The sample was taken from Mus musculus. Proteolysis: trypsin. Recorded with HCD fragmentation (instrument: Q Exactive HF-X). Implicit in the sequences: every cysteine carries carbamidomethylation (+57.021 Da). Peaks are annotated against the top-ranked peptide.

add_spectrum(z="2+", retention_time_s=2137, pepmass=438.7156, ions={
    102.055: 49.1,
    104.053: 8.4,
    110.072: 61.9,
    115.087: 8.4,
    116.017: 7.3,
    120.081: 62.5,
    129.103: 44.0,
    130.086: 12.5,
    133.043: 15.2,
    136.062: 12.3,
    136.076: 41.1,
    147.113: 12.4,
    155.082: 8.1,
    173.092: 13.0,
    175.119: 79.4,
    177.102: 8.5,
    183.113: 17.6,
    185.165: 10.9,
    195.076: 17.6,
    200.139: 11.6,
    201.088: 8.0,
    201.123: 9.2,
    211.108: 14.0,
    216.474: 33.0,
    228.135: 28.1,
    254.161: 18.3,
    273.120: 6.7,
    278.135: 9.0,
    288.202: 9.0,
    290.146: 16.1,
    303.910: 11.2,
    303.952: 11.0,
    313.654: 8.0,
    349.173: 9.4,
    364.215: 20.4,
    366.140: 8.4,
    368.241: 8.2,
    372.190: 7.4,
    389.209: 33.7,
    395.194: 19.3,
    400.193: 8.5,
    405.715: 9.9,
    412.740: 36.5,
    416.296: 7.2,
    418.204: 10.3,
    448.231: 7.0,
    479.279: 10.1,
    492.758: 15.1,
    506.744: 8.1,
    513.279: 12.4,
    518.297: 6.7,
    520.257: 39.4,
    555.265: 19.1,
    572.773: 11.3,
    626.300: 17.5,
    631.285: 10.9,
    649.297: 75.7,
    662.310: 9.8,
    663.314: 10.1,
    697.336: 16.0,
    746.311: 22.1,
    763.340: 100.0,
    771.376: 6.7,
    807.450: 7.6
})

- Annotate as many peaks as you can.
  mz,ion
175.119,y1
290.146,y2
520.257,y4
649.297,y5
763.340,y6
228.135,b2
273.120,y2-NH3
372.190,y3-NH3
631.285,y5-H2O
746.311,y6-NH3
211.108,b2-NH3
200.139,a2
102.055,E immonium
104.053,M immonium

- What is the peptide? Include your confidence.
  INEMVDR
Posterior probability: 0.99
Alternative assignments: n/a
Apparently also in the isolation window: KHEAFESDLAAHQDR (4+), giving y3 418.204, y4 555.265, y5 626.300, y6 697.336